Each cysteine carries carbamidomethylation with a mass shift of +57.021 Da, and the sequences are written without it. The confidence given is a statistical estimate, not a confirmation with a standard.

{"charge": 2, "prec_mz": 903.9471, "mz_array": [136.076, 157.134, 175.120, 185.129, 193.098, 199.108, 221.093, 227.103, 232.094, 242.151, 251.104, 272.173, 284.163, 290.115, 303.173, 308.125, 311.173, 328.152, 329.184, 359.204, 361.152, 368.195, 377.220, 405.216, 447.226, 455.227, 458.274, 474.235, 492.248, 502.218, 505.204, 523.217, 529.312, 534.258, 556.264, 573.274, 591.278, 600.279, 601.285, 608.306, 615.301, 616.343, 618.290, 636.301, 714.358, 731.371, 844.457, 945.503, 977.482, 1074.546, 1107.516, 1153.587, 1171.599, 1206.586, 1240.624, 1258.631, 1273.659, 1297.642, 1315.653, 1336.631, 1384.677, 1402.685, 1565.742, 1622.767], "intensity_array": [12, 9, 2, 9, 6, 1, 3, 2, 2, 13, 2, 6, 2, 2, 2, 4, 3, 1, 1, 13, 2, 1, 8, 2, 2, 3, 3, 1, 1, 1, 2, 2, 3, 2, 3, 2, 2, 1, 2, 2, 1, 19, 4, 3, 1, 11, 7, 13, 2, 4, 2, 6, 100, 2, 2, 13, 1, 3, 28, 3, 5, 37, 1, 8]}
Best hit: ALGYSGSPETLDSAVSPR, 99%
PTMs: none | Formula: C77H123N21O29 | Monoisotopic mass: 1805.8796 Da | Error: +0.0 ppm | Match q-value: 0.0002 | Source protein: DNA integrity scanning protein DisA (disA, A0ABY3Z5Z6) | Measured neutral mass: 1805.880 Da
Peak annotations:
1171.60: y11
1402.69: y14
1315.65: y13
616.34: y6
945.50: y9
1258.63: y12
359.20: y3
242.15: b3
136.08: Y immonium
731.37: y7
185.13: b2
157.13: a2
377.22: a4
1622.77: y16
844.46: y8
193.10: int. GY-CO
1153.59: y11-H2O
272.17: y2
1384.68: y14-H2O
308.13: int. GYS
1074.55: y10
618.29: b7-H2O
1297.64: y13-H2O
529.31: y5
221.09: int. GY
458.27: y4
556.26: int. PETLD
636.30: b7
175.12: y1
1240.62: y12-H2O
227.10: int. PE
290.12: int. GYS-H2O
284.16: int. VSP
251.10: int. YS
608.31: a7
405.22: b4
232.09: int. SGS
1565.74: y15
328.15: int. PET
492.25: b5
199.11: int. PE-CO
474.24: b5-H2O

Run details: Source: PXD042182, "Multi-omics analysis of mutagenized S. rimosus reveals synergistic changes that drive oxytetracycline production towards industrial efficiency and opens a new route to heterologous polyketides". This sample is of Streptomyces rimosus subsp. rimosus origin. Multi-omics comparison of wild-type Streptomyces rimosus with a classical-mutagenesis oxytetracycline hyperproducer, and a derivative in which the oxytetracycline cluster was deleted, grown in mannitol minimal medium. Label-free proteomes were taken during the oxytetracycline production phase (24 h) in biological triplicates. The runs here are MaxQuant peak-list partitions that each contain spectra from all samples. Experimental condition: material: cells. Enzyme: trypsin. Spectra were acquired on Q Exactive HF. Fragments with a clear isotope pattern were recalculated as singly charged ions.